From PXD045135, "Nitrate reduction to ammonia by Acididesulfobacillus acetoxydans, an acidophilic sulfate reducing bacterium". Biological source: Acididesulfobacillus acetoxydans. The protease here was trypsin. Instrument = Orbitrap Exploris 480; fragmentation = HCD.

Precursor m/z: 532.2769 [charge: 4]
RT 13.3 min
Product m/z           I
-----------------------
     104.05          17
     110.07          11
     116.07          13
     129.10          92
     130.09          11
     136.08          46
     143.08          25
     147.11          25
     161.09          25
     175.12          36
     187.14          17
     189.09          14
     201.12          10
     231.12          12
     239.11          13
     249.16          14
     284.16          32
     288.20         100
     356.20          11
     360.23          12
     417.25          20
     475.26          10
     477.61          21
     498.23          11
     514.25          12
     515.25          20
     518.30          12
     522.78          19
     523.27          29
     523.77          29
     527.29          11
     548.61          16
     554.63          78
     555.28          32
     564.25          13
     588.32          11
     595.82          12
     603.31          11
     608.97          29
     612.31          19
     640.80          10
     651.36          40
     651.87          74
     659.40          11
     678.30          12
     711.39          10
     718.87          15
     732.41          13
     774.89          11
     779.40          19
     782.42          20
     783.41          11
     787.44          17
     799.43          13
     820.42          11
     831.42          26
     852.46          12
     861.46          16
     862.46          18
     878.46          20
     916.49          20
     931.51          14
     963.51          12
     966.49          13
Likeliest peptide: STIYPQM[+15.9949]VGHTIAVHDGRK
Certainty: confident
Close rivals: nothing close
Molecular formula: C92H148N28O28S; Explained intensity: 38%; Backbone bonds with an ion: 11 of 18; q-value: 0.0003; Source protein: Small ribosomal subunit protein uS19 (rpsS, A0A8S0Y1Z7); Protein positions: 38-56; Organism: Acididesulfobacillus acetoxydans
Peak identities:
104.05: M immonium
110.07: H immonium
129.10: y1-H2O
130.09: y1-NH3
136.08: Y immonium
147.11: y1
161.09: a2
189.09: b2
284.16: b3-H2O
356.20: y6++
360.23: y3
475.26: y4
554.63: y15+++
595.82: y11++
608.97: y16+++
612.31: y5
711.39: y6
718.87: y13++
782.42: y7
799.43: y15-CH4SO++
831.42: y15++